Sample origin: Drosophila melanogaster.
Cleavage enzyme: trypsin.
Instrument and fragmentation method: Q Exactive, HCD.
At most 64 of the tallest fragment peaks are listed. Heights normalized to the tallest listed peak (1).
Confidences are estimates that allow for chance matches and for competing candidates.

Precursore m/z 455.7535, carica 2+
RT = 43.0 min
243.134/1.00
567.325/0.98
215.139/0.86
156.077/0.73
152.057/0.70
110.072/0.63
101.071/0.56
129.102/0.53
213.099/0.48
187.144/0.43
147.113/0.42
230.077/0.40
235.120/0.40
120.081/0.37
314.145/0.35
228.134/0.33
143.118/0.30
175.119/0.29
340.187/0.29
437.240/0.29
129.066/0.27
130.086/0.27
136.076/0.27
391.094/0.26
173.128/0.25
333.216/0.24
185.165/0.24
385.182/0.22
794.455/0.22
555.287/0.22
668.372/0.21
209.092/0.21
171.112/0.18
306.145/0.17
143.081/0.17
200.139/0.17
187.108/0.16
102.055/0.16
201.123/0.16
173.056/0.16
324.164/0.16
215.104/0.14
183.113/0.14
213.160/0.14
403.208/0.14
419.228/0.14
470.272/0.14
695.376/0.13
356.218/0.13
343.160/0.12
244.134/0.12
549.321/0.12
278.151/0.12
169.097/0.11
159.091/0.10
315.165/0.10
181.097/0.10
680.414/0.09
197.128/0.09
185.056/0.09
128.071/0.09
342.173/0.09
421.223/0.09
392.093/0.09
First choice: IELVAATGH
Conf.: 0.99
Other possibilities: -
Chemical formula: C40H67N11O13
Calculated mass: 909.4920 Da
Mass error: +0.5 ppm
Explained intensity: 29%
Protein: Cleavage and polyadenylation specificity factor subunit 1 (Cpsf160, Q9V726)
Species: Drosophila melanogaster
Termini: one end was not made by the enzyme
Residues whose order the peaks leave open: I1-E2, V4-A5
Ions assigned:
243.134/1.00 [b2]
567.325/0.98 [none]
215.139/0.86 [a2]
156.077/0.73 [y1]
152.057/0.70 [none]
110.072/0.63 [immonium H]
101.071/0.56 [none]
129.102/0.53 [none]
213.099/0.48 [y2]
187.144/0.43 [none]
147.113/0.42 [none]
230.077/0.40 [none]
235.120/0.40 [none]
120.081/0.37 [none]
314.145/0.35 [y3]
228.134/0.33 [none]
143.118/0.30 [none]
175.119/0.29 [none]
340.187/0.29 [none]
437.240/0.29 [none]
129.066/0.27 [none]
130.086/0.27 [none]
136.076/0.27 [none]
391.094/0.26 [none]
173.128/0.25 [none]
333.216/0.24 [none]
185.165/0.24 [none]
385.182/0.22 [y4]
794.455/0.22 [none]
555.287/0.22 [y6]
668.372/0.21 [y7]
209.092/0.21 [none]
171.112/0.18 [none]
306.145/0.17 [none]
143.081/0.17 [none]
200.139/0.17 [none]
187.108/0.16 [none]
102.055/0.16 [immonium E]
201.123/0.16 [none]
173.056/0.16 [none]
324.164/0.16 [none]
215.104/0.14 [none]
183.113/0.14 [none]
213.160/0.14 [none]
403.208/0.14 [none]
419.228/0.14 [none]
470.272/0.14 [none]
695.376/0.13 [none]
356.218/0.13 [b3]
343.160/0.12 [none]
244.134/0.12 [none]
549.321/0.12 [none]
278.151/0.12 [y6++]
169.097/0.11 [none]
159.091/0.10 [none]
315.165/0.10 [none]
181.097/0.10 [none]
680.414/0.09 [none]
197.128/0.09 [none]
185.056/0.09 [none]
128.071/0.09 [none]
342.173/0.09 [none]
421.223/0.09 [none]
392.093/0.09 [none]